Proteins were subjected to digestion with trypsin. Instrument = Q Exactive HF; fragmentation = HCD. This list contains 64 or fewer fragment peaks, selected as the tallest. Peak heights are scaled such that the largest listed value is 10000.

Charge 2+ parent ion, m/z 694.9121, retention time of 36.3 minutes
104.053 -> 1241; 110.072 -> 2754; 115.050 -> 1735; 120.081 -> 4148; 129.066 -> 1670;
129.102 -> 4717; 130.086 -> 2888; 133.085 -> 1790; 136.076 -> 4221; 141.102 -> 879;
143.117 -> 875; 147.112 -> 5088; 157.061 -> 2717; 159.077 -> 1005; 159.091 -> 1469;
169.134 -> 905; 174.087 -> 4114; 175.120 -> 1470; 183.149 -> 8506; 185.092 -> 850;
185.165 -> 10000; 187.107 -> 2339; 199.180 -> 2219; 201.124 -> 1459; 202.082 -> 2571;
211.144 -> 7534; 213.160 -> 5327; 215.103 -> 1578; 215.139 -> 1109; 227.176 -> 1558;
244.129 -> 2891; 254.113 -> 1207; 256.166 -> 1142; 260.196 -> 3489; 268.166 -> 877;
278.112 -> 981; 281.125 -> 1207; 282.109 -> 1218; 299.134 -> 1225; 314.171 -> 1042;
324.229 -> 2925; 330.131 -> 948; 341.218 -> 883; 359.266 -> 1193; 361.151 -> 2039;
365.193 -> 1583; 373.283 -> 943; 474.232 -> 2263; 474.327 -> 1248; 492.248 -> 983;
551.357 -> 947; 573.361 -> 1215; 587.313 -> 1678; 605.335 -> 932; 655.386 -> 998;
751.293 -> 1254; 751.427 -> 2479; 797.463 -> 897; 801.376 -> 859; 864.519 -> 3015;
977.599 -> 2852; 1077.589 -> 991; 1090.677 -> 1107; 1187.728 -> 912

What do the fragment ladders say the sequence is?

With a charge of 2+, the precursor at m/z 694.9121 amounts to 1387.810 Da as a neutral molecule.

y ions: C-terminus first, starting mass water plus a proton (19.018):
y1 147.112: +128.094 = K
y2 260.196: +113.084 = L/I
y3 373.283: +113.087 = L/I
y4 474.327: +101.044 = T
y6 751.427: +277.100 = a gap that could be N + Y
y7 864.519: +113.092 = L/I
y8 977.599: +113.080 = L/I
y9 1090.677: +113.078 = L/I
y10 1187.728: +97.051 = P
Intact peptide (MH+) less the final y ion: 201.09 = a gap that could be N + S

The b ions, taken from the N-terminus, build up from a proton (1.007):
b2 202.082: +201.075 = a gap that could be N + S
b3 299.134: +97.052 = P

Together the steps give {201.075}PLLL{277.100}TLLK, with each open stretch written as its mass. L stands for leucine or isoleucine, which have the same mass.

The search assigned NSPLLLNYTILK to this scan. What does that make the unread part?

201.075: NS, 201.075 by calculation
277.100: NY, 277.106 by calculation
Calculated mass 1387.808 Da; observed 1387.810 Da.

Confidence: confident, 99%
Labelled peaks: [(129.102, "y(1)-H2O"), (130.086, "y(1)-NH3"), (136.076, "Y immonium"), (147.112, "y(1)"), (174.087, "a(2)"), (202.082, "b(2)"), (260.196, "y(2)"), (281.125, "b(3)-H2O"), (282.109, "b(3)-NH3"), (299.134, "b(3)"), (324.229, "int. PLL"), (341.218, "int. LLN"), (373.283, "y(3)"), (474.327, "y(4)"), (551.357, "int. PLLLN"), (751.427, "y(6)"), (864.519, "y(7)"), (977.599, "y(8)"), (1090.677, "y(9)"), (1187.728, "y(10)")]